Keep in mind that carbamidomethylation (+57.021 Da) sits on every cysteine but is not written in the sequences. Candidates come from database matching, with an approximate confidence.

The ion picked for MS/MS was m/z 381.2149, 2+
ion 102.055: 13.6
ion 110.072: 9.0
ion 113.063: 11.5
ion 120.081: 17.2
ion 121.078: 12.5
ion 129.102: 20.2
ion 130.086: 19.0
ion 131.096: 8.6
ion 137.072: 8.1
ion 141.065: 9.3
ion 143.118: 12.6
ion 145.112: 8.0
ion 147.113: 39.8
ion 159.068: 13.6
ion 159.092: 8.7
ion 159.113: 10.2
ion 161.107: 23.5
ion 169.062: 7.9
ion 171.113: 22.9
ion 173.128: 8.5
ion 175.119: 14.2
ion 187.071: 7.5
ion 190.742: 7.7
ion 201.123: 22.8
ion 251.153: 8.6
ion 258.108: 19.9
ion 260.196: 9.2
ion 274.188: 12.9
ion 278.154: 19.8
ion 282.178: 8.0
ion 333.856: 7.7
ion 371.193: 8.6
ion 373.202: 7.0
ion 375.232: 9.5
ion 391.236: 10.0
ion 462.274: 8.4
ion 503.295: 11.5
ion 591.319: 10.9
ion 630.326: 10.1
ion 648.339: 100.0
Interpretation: IGEALMK
Estimated confidence: 98%
Chemical formula: C33H60N8O10S
Error: -0.1 ppm
Explained intensity: 55%
Bonds covered: 6 of 6
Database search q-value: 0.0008
Order taken from the database: none
What each peak is: 648.339 y6; 147.113 y1; 171.113 b2; 129.102 y1-H2O; 258.108 int(GEA); 278.154 y2; 130.086 y1-NH3; 102.055 immonium E; 143.118 a2; 591.319 y5; 630.326 y6-H2O; 391.236 y3; 371.193 b4; 462.274 y4; 169.062 int(GE-H2O); 187.071 int(GE)

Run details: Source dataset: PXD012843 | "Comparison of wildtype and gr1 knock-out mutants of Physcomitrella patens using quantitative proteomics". Species sampled: Physcomitrium patens. Sample conditions: material: protonema; treatment: low light; mixed genotypes: wild type background (plastid roGFP2 sensor line) and gr1 knockout. The peptides result from digestion with trypsin. These are HCD spectra acquired on Q Exactive.